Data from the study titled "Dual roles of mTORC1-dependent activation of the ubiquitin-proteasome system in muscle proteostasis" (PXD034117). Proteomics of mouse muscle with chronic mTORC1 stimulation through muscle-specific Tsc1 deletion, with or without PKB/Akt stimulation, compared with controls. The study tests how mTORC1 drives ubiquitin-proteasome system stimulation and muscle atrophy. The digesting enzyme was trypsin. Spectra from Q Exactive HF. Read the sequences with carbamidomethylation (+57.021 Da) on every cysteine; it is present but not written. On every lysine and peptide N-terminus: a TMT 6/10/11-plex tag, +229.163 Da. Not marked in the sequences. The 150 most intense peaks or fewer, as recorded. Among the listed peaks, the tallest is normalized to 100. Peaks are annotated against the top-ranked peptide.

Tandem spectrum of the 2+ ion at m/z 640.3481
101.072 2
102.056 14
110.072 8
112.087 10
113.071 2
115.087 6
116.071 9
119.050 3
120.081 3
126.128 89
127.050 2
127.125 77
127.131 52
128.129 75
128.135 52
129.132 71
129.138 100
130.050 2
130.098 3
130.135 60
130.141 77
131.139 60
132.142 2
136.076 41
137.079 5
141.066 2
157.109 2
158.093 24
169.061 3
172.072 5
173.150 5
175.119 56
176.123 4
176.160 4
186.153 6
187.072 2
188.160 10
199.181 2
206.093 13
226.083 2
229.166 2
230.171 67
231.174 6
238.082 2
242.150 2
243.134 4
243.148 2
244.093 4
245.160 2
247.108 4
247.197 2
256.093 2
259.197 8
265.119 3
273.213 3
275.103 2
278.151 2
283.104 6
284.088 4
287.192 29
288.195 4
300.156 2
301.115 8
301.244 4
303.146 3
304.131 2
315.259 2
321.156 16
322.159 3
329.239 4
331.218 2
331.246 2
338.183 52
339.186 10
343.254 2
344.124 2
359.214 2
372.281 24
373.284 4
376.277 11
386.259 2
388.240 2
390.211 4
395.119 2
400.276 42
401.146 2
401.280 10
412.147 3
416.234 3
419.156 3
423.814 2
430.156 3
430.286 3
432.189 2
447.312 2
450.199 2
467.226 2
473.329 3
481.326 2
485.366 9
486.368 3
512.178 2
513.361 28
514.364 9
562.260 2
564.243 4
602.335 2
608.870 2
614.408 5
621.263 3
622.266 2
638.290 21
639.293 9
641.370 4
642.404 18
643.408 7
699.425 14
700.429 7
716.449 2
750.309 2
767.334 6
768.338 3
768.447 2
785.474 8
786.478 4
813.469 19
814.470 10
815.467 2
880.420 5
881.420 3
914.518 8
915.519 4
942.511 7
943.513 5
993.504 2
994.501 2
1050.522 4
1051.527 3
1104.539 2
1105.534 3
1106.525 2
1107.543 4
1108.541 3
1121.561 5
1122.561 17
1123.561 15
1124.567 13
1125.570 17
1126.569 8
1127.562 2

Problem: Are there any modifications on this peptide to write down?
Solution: No, there is none to report.

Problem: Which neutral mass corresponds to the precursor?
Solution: Using (m/z − 1.00728) × 2, the mass is 1278.682 Da.

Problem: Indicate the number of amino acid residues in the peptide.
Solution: Peptide length = 9 residues.

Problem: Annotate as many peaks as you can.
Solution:
175.119: y1
338.183: y2
467.226: y3
638.290: y5
767.334: y6
880.420: y7
993.504: y8
287.192: b1
400.276: b2
513.361: b3
642.404: b4
699.425: b5
813.469: b6
942.511: b7
157.109: y1-18
158.093: y1-17
321.156: y2-17
450.199: y3-17
564.243: y4-17
621.263: y5-17
750.309: y6-17
259.197: a1
372.281: a2
485.366: a3
614.408: a4
785.474: a6
914.518: a7
169.061: int EG-18
172.072: int GN
187.072: int EG
226.083: int NE-18
243.134: int IE
244.093: int NE
283.104: int EGN-18
300.156: int IEG
301.115: int EGN
430.156: int EGNE
102.056: imm. E
112.087: imm. R-17
136.076: imm. Y
230.171: whole tag
126.128: reporter
127.125: reporter
127.131: reporter
128.129: reporter
128.135: reporter
129.132: reporter
129.138: reporter
130.135: reporter
130.141: reporter
131.139: reporter
132.142: reporter iso1
137.079: imm. Y iso1
176.123: y1 iso1
231.174: whole tag iso1
288.195: b1 iso1
322.159: y2-17 iso1
339.186: y2 iso1
373.284: a2 iso1
401.280: b2 iso1
486.368: a3 iso1
514.364: b3 iso1
622.266: y5-17 iso1
639.293: y5 iso1
643.408: b4 iso1
700.429: b5 iso1
768.338: y6 iso1
786.478: a6 iso1
814.470: b6 iso1
815.467: b6 iso2
881.420: y7 iso1
915.519: a7 iso1
943.513: b7 iso1
994.501: y8 iso1

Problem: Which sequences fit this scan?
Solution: {"GLIEGNEYR": "99%"}

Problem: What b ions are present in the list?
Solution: b1, b2, b3, b4, b5, b6 and b7.